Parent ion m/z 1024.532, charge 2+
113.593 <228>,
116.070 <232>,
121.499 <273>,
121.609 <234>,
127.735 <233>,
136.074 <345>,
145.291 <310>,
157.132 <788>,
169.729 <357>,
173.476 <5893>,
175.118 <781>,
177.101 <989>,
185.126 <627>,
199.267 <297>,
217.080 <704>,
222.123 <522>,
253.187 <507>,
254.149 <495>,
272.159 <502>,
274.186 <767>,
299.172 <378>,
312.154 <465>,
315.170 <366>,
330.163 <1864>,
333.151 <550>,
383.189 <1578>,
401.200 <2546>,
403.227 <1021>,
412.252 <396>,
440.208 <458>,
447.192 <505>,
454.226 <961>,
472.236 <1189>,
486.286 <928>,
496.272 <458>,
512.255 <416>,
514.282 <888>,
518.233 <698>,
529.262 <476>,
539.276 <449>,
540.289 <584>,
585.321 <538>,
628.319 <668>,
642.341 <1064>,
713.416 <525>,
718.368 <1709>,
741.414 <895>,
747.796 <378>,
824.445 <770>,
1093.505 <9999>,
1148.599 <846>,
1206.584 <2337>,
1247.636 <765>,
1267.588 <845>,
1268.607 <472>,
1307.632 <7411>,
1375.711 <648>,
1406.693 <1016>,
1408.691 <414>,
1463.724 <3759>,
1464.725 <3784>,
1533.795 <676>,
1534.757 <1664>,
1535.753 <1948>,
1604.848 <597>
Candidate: AISELAGVTLPYDTVDEVR 99%
Molecular formula: C90H146N22O32
Calculated monoisotopic mass: 2047.0474 Da
Share of listed intensity explained: 69%
Cleavages seen: 13 of 18
Source protein: NADH-ubiquinone oxidoreductase 75 kDa mitochondrial-like protein (ROHU_015528, A0A498NNW4)
Position in protein: 561-579
Order not shown by the fragments: A1-I2, P11-D13, T14-D16
What each peak is: Imm-Y = 136.074, a2 = 157.132, y1 = 175.118, b2 = 185.126, int(SE) = 217.080, b3-H2O = 254.149, b3 = 272.159, y2 = 274.186, int(ISE-H2O) = 312.154, int(ISE) = 330.163, b4-H2O = 383.189, b4 = 401.200, y3 = 403.227, a5 = 486.286, b5-H2O = 496.272, b5 = 514.282, b6 = 585.321, b7 = 642.341, a8 = 713.416, y6 = 718.368, b8 = 741.414, b9-H2O = 824.445, y9 = 1093.505, y10 = 1206.584, y11 = 1307.632, y12 = 1406.693, y13 = 1463.724, y13 isotope = 1464.725, y14 = 1534.757, y14 isotope = 1535.753

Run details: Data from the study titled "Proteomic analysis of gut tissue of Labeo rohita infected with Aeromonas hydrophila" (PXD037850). The sample derives from Labeo rohita. Sample conditions: material: intestine tissue; treatment: vehicle (PBS injection); time: 48 hours post infection. Digested with trypsin. The measurements used Orbitrap Fusion as the mass spectrometer and HCD for fragmentation.